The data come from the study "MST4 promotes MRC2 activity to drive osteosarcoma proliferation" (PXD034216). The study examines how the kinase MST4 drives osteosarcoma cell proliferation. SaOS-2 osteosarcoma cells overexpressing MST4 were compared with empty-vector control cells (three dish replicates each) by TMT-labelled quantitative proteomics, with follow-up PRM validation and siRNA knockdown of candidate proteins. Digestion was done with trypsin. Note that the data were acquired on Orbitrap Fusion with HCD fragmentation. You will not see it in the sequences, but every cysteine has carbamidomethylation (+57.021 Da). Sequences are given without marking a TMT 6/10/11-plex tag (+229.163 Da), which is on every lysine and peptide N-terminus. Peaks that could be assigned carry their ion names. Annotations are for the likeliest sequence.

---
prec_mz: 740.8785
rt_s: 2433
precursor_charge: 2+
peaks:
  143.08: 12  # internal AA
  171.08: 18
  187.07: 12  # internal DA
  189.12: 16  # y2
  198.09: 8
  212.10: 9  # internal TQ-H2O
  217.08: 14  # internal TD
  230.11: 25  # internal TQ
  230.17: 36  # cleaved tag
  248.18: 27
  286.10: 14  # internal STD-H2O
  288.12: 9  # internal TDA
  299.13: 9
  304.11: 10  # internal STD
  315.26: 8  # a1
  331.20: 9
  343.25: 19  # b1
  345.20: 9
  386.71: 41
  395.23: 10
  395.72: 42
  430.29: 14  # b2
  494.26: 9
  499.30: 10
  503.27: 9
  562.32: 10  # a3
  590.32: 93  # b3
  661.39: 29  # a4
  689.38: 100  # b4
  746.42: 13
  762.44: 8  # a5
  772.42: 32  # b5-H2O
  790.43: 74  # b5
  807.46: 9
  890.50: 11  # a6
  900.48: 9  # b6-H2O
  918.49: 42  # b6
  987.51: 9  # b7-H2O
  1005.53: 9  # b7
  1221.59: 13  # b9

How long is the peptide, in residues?
Residue count: 12.

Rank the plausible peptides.
ISCVTQSTDAAV
Posterior probability: 0.99

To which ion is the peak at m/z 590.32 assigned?
The ion observed at m/z 590.32 is b3. It represents the first 3 residues (ISC), charge 1+.

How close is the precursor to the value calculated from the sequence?
The m/z calculates to 740.8794, so the error is -1.2 ppm.